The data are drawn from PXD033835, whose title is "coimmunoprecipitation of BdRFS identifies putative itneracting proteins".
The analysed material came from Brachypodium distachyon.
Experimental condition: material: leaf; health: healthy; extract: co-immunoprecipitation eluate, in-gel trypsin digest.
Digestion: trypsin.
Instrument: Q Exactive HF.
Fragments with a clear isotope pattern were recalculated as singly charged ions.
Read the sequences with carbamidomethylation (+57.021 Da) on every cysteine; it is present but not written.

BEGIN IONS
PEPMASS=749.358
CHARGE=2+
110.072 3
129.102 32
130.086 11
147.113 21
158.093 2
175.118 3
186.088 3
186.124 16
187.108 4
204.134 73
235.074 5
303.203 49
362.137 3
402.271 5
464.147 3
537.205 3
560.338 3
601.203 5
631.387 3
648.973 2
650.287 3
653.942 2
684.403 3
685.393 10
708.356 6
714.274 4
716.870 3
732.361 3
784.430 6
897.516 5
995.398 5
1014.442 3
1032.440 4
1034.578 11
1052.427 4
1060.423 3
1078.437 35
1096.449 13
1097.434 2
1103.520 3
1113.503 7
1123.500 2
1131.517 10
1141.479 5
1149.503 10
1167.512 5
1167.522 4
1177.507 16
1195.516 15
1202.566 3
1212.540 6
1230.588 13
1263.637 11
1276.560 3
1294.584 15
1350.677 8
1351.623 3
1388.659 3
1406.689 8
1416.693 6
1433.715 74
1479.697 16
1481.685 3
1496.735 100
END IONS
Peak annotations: 147.113 y(1), 204.134 y(2), 303.203 y(3), 402.271 y(4), 560.338 y(6), 784.430 y(8), 897.516 y(9), 1034.578 y(10), 1263.637 y(13), 1350.677 y(14), 235.074 b(2), 464.147 b(5), 601.203 b(6), 995.398 b(10), 1096.449 b(11), 1195.516 b(12), 1294.584 b(13), 129.102 y(1)-H2O, 130.086 y(1)-NH3, 186.124 y(2)-H2O, 187.108 y(2)-NH3, 537.205 b(6)-CH4SO, 650.287 b(7)-CH4SO, 1078.437 b(11)-H2O, 1131.517 b(12)-CH4SO, 1177.507 b(12)-H2O, 1230.588 b(13)-CH4SO, 1167.522 a(12), 110.072 immonium H
Best candidate: M[Oxidation]SGGDHIH[Oxidation]AGTVVGK (fair)
Precursor neutral mass: 1496.701 Da